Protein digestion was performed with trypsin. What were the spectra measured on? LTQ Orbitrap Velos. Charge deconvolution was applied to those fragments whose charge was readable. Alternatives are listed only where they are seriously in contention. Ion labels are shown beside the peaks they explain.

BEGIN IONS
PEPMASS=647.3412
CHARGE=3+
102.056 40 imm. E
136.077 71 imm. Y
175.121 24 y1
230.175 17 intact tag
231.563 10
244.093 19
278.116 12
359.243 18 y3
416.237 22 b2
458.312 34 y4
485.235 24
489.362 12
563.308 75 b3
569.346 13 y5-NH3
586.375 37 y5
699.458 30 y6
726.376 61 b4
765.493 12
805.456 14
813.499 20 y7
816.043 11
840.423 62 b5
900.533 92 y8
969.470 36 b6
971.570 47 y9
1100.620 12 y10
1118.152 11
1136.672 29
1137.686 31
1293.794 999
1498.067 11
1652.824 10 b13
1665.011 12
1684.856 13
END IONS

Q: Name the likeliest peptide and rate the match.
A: (tmt)-GEFYNEASNLQVAIR
Posterior probability: 0.99
Not ruled out: nothing close

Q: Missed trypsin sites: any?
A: Missed sites: 0.

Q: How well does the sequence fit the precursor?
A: The m/z calculates to 647.3407, so the error is +0.8 ppm.

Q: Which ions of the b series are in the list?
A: b2, b3, b4, b5, b6 and b13.

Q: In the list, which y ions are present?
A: y1, y3, y4, y5, y6, y7, y8, y9 and y10.